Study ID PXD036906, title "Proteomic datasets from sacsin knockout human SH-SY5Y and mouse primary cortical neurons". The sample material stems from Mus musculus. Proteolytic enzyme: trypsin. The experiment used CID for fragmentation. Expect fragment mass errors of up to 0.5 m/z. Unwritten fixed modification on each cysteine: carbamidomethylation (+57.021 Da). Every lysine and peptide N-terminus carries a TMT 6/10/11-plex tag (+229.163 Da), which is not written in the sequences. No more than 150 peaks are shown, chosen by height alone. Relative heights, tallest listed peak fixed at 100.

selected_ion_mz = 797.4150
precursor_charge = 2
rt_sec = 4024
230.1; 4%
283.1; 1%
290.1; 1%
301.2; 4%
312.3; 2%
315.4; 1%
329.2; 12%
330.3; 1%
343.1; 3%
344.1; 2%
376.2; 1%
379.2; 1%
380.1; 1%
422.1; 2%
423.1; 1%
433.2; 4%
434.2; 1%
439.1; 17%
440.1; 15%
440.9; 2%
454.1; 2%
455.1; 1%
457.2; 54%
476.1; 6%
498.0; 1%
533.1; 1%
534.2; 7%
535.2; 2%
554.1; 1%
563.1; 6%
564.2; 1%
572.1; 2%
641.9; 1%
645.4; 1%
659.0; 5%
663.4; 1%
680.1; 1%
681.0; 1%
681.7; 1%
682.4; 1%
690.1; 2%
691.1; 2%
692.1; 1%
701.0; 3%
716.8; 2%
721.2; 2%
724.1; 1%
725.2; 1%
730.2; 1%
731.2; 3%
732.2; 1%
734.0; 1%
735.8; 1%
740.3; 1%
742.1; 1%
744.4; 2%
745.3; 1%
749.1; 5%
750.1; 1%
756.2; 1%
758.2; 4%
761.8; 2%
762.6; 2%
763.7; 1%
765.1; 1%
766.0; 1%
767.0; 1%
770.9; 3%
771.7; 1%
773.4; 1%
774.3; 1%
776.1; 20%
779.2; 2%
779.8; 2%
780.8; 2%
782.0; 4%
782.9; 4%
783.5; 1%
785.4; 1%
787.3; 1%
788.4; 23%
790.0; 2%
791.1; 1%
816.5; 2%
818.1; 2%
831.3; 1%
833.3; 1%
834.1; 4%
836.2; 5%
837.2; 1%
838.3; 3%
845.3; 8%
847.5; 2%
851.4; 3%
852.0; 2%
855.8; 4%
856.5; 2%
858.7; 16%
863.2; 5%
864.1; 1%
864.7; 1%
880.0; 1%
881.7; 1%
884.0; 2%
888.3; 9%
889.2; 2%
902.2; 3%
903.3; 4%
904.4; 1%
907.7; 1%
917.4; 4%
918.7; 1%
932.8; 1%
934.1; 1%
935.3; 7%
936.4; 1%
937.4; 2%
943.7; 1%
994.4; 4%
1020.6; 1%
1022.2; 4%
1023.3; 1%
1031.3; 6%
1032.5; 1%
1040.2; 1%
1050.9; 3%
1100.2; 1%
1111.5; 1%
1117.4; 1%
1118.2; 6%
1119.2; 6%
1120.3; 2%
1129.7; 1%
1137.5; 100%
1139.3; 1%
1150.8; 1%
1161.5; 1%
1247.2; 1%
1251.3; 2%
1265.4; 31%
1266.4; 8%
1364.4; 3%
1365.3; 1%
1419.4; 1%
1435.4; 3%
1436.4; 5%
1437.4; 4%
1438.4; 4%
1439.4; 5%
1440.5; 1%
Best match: VFSWSVSDQPGR (prob. 0.99)
Theoretical neutral mass: 1592.8150 Da; Precursor error: +0.3 ppm; Organism: Mus musculus; Neutral mass: 1592.815 Da; Residues whose order the peaks leave open: Q9-R12
Marked peaks: 457.2 is y4, 572.1 is y5 +D, 659.0 is y6 +S, 758.2 is y7 +V, 845.3 is y8 +S, 1031.3 is y9 +W, 1118.2 is y10 +S, 1265.4 is y11 +F, 476.1 is b2 +VF, 563.1 is b3 +S, 749.1 is b4 +W, 836.2 is b5 +S, 935.3 is b6 +V, 1022.2 is b7 +S, 1137.5 is b8 +D, 439.1 is y4-H2O, 731.2 is b4-H2O, 917.4 is b6-H2O, 994.4 is a7, 329.2 is b1 or y3, 788.4 is precursor-H2O++, 564.2 is b3 isotope, 732.2 is b4-H2O isotope, 750.1 is b4 isotope, 837.2 is b5 isotope, 936.4 is b6 isotope, 1023.3 is b7 isotope, 1032.5 is y9 isotope, 1266.4 is y11 isotope